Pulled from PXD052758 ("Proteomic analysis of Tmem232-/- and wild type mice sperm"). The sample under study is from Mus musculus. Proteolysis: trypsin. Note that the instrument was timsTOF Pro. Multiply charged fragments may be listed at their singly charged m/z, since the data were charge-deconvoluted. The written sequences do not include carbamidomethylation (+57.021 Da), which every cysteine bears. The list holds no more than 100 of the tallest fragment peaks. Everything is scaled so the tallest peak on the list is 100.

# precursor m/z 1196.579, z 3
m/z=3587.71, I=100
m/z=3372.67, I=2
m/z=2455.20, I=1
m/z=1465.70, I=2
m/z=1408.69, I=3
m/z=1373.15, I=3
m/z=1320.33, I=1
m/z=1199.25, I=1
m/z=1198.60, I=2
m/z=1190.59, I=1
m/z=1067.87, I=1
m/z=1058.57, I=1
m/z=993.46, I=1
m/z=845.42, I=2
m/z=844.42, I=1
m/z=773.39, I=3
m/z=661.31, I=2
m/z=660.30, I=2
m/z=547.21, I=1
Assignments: b5 (547.21), b6 (660.30), b8 (844.42), b8 M+1 (845.42), y21 (2455.20), p (3587.71)
ID: SEVACLLASSDPLAQISEDKPYAELWM[Oxidation]GTHPR - about even
Measured neutral mass: 3586.715 Da